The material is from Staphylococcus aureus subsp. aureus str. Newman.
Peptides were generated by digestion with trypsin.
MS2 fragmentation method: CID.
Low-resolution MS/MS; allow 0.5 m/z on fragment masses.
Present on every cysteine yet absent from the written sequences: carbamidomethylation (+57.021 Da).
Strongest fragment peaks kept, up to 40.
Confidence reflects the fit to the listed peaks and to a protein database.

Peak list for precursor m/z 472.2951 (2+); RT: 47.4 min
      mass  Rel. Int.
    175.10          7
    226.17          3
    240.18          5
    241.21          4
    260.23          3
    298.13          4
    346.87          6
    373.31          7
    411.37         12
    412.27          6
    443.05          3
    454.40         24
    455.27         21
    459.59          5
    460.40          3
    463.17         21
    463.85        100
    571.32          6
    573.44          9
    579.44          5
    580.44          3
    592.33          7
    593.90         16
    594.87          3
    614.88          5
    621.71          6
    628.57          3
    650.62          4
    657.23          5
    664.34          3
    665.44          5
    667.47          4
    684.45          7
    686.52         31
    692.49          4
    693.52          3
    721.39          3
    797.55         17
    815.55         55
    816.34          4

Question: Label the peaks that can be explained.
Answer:
  260.23 y2+
  373.31 y3+
  573.44 y5+
  686.52 y6+
  815.55 y7+
  571.32 b5+
  684.45 b6+
  797.55 b7+
  240.18 b2-H2O+
  667.47 b6-NH3+
  463.17 precursor-H2O++

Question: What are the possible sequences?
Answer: KEIAEILK, 99%

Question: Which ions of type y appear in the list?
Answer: y2, y3, y5, y6 and y7.